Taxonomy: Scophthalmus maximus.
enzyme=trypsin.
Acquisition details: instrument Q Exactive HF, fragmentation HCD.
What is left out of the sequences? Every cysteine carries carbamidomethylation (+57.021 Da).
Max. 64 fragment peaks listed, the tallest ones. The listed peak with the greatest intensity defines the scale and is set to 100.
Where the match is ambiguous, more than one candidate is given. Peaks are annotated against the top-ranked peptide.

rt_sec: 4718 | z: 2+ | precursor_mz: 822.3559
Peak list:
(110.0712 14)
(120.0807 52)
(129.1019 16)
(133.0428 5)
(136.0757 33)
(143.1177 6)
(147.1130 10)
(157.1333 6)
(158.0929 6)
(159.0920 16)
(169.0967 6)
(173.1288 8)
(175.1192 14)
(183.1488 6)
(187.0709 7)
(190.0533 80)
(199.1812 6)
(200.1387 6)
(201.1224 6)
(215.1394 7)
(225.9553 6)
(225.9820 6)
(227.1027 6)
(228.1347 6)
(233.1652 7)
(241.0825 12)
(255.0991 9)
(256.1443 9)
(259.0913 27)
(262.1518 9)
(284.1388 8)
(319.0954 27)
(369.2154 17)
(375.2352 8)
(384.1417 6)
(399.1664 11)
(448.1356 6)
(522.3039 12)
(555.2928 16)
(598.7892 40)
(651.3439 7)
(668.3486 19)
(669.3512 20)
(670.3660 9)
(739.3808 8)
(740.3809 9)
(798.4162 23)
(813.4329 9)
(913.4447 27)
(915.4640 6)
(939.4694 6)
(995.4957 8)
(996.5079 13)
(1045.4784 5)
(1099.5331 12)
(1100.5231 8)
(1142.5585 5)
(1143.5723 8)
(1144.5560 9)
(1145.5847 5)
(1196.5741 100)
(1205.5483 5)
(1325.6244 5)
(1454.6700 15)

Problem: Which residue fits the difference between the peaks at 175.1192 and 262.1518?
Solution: The residue matching the gap of 87.0326 is serine (S), residue mass 87.0320.

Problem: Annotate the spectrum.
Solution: F immonium = 120.0807; y(1)-NH3 = 158.0929; W immonium = 159.0920; LS-CO internal = 173.1288; y(1) = 175.1192; b(1) = 190.0533; LS internal = 201.1224; EP internal = 227.1027; EE-H2O internal = 241.0825; b(2)-CH4SO = 255.0991; PW-CO internal = 256.1443; EE internal = 259.0913; y(2) = 262.1518; PW internal = 284.1388; b(2) = 319.0954; y(3) = 375.2352; b(3)-CH4SO = 384.1417; PWD internal = 399.1664; b(3) = 448.1356; y(4) = 522.3039; y(9)²⁺ = 598.7892; y(5) = 651.3439; y(6) = 798.4162; y(7) = 913.4447; y(8) = 1099.5331; y(9) = 1196.5741; y(10) = 1325.6244; y(11) = 1454.6700

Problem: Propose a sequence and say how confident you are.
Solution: {"[Acetyl]-M[Oxidation]EEPWDFEFLSR": "99%"}

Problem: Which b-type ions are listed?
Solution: b1, b2 and b3.

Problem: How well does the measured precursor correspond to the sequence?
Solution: theoretical_mz=822.3560; error=-0.1 ppm.